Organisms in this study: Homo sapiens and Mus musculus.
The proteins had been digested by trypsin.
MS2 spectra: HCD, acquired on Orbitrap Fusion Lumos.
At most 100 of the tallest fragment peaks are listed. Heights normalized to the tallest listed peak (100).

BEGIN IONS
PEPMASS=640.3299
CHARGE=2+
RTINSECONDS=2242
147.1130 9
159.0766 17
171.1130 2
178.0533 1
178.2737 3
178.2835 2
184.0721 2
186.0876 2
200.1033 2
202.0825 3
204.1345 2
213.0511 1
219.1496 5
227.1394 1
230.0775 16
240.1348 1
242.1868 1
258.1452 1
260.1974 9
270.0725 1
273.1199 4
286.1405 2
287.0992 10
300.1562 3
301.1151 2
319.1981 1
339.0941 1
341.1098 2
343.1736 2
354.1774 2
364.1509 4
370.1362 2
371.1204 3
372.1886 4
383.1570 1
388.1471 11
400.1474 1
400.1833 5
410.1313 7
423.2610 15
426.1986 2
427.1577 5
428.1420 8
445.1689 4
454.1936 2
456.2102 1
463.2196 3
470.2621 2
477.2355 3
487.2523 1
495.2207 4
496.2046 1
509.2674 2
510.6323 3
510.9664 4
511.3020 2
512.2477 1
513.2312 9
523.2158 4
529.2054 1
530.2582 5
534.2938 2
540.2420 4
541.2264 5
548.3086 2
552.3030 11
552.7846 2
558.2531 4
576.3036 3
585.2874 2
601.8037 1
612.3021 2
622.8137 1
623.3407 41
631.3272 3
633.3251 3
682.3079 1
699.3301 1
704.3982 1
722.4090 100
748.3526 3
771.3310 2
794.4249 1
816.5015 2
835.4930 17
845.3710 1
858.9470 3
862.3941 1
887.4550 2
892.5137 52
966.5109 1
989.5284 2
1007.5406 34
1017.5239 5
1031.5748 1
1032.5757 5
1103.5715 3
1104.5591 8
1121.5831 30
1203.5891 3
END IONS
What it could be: {"SANDGIVAEYLK": "99%"}
Mods: none
Molecular formula: C56H90N14O20
Theoretical neutral mass: 1278.6456 Da
Share of listed intensity explained: 77%
Backbone bonds with an ion: 10 of 11
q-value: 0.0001
Measured neutral mass: 1278.645 Da
Order taken from the database: S1-A2
Fragment ions: y1 at 147.1130; b2 at 159.0766; int(GI) at 171.1130; int(AN) at 186.0876; int(ND-CO) at 202.0825; int(ND) at 230.0775; y2-H2O at 242.1868; y2 at 260.1974; b3 at 273.1199; int(DGI) at 286.1405; int(NDG) at 287.0992; int(VAE) at 300.1562; int(AND) at 301.1151; int(AEY) at 364.1509; b4-H2O at 370.1362; b4-NH3 at 371.1204; b4 at 388.1471; int(NDGI) at 400.1833; y3 at 423.2610; b5-H2O at 427.1577; b5-NH3 at 428.1420; b5 at 445.1689; int(VAEY) at 463.2196; int(AEYL) at 477.2355; a6 at 530.2582; y4-H2O at 534.2938; b6-H2O at 540.2420; b6-NH3 at 541.2264; y4 at 552.3030; y10-NH3(2+) at 552.7846; b6 at 558.2531; y5 at 623.3407; p-H2O(2+) at 631.3272; y6-H2O at 704.3982; y6 at 722.4090; y7 at 835.4930; y8 at 892.5137; y9-H2O at 989.5284; y9 at 1007.5406; y10-H2O at 1103.5715; y10-NH3 at 1104.5591; y10 at 1121.5831